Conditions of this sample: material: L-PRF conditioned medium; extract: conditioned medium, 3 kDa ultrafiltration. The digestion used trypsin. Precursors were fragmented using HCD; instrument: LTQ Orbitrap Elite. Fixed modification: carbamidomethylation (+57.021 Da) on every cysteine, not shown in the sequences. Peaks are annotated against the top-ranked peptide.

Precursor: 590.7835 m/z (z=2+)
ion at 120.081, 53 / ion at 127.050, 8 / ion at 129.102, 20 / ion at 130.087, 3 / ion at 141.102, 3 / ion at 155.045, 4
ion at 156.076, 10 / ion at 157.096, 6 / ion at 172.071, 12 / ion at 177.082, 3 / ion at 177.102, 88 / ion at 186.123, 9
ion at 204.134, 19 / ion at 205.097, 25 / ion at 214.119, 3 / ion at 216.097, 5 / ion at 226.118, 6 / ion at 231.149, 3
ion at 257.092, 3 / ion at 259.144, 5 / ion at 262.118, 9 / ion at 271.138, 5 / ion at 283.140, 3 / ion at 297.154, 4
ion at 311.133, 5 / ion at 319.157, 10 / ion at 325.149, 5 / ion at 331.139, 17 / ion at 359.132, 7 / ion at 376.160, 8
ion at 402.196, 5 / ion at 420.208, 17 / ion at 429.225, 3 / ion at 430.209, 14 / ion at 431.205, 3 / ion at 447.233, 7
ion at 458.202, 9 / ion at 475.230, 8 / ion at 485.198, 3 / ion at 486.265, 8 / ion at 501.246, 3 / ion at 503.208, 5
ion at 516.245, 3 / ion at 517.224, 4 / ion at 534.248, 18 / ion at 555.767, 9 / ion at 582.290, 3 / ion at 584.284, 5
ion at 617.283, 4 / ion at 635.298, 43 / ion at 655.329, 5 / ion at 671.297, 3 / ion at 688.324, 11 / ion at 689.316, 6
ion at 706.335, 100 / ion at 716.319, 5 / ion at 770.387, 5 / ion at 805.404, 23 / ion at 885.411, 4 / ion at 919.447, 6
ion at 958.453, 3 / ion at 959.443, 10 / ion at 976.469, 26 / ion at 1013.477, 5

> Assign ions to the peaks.
706.335 [y7]; 177.102 [a2]; 120.081 [immonium F]; 635.298 [y6]; 976.469 [y10]; 205.097 [b2]; 805.404 [y8]; 129.102 [y1-H2O]; 204.134 [y2]; 534.248 [y5]; 420.208 [y4]; 172.071 [internal GN]; 688.324 [y7-H2O]; 959.443 [y10-NH3]; 319.157 [y3]; 458.202 [b5-NH3]; 186.123 [y2-H2O]; 262.118 [b3]; 475.230 [b5]; 376.160 [b4]; 447.233 [a5]; 359.132 [b4-NH3]; 919.447 [y9]; 216.097 [internal TN]; 402.196 [y4-H2O]; 271.138 [internal GNV]; 517.224 [y5-NH3]; 617.283 [y6-H2O]; 516.245 [y5-H2O]; 214.119 [internal NV]; 130.087 [y1-NH3]; 958.453 [y10-H2O]

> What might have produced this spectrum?
#1 GFGNVATNTDGK, 99%

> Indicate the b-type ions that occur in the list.
b2, b3, b4 and b5.

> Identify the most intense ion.
m/z 706.335 is labelled y7, which refers to the last 7 residues (ATNTDGK), charge 1+.

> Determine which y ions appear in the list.
y2, y3, y4, y5, y6, y7, y8, y9 and y10.